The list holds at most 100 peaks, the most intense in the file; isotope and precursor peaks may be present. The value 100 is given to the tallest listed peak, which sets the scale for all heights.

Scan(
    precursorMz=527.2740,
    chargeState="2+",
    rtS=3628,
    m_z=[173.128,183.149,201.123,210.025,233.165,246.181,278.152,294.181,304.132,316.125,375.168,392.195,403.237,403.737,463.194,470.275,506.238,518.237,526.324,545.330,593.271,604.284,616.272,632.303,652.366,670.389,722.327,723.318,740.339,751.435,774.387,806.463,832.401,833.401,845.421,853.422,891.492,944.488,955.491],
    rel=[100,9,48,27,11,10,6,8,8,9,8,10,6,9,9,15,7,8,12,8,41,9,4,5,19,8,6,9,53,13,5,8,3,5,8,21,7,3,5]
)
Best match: SLIFSNNMK
Assignment confidence: 99%
Mods: none; Formula: C46H76N12O14S; Monoisotopic mass: 1052.5325 Da; Order not shown by the fragments: S1-L2, M8-K9
Marked peaks: 278.152 (y2); 392.195 (y3); 506.238 (y4); 593.271 (y5); 740.339 (y6); 853.422 (y7); 201.123 (b2); 375.168 (y3-NH3); 722.327 (y6-H2O); 723.318 (y6-NH3); 173.128 (a2); 316.125 (internal-SNN); 463.194 (internal-FSNN)
Likely also present: VGM(+15.99)VSASLFK [z=2] - 294.181 (y2); 304.132 (b3); 652.366 (y6); 751.435 (y7); 955.491 (y9)

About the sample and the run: The sample derives from Salmo salar. The protease used was trypsin. Spectra were acquired on Q Exactive.